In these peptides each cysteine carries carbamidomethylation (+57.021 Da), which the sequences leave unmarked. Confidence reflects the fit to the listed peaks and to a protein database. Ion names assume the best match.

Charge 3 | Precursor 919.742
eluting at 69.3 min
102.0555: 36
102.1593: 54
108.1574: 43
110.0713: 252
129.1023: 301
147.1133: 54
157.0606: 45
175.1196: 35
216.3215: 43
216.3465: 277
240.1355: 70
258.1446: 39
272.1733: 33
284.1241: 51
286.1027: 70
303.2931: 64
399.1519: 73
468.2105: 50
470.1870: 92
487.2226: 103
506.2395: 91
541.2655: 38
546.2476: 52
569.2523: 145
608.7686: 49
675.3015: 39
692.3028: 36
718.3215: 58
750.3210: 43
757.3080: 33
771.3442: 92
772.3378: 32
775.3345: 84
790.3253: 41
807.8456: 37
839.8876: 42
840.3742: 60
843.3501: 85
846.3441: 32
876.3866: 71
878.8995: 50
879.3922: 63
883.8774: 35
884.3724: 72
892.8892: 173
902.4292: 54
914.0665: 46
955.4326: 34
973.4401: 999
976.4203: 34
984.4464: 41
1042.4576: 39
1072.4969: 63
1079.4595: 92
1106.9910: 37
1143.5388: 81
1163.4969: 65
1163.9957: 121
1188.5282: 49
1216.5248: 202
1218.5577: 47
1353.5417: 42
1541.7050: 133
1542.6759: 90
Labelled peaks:
* 102.06 = imm(E)
* 110.07 = imm(H)
* 129.10 = y(1)-18
* 147.11 = y(1)
* 157.06 = b(2)-18
* 240.14 = int(EK-18)
* 258.14 = int(EK)
* 284.12 = int(PGE)
* 286.10 = b(3)-18
* 399.15 = int(PGED)
* 468.21 = int(PTGPD)
* 470.19 = int(PGEDA)
* 487.22 = y(9)^2
* 506.24 = y(4)
* 546.25 = b(5)
* 569.25 = int(PGEDAV)
* 608.77 = b(11)^2
* 675.30 = b(6)
* 718.32 = y(6)
* 750.32 = b(14)^2
* 771.34 = y(15)^2
* 775.33 = y(7)
* 790.33 = b(7)
* 807.85 = b(15)^2
* 839.89 = y(16)^2
* 843.35 = b(16)^2
* 876.39 = y(8)
* 883.88 = b(17)-18^2
* 884.37 = b(17)-17^2
* 892.89 = b(17)^2
* 914.07 = precursor-17^3
* 955.43 = y(9)-18
* 973.44 = y(9)
* 984.45 = y(19)^2
* 1072.50 = y(10)
* 1079.46 = b(10)
* 1143.54 = y(11)
* 1163.50 = y(22)^2
* 1164.00 = y(22)^2 isotope
* 1188.53 = a(11)
* 1216.52 = b(11)
* 1218.56 = y(23)-18^2
* 1541.71 = y(15)
Possible identities:
* SSEKNEDFAAHPGEDAVPTGPDCQAK, probability 0.99
Calculated mass: 2756.1984 Da | Matched intensity: 79% | Cleavages seen: 15 of 25 | From protein: A-kinase anchor protein 12 (AKAP12, Q02952) | Protein's organism: Homo sapiens

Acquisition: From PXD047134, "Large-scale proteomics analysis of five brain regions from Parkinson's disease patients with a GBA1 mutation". This one is from Homo sapiens. Digestion of the proteins employed trypsin. Note that the data were acquired on Q Exactive HF with HCD fragmentation.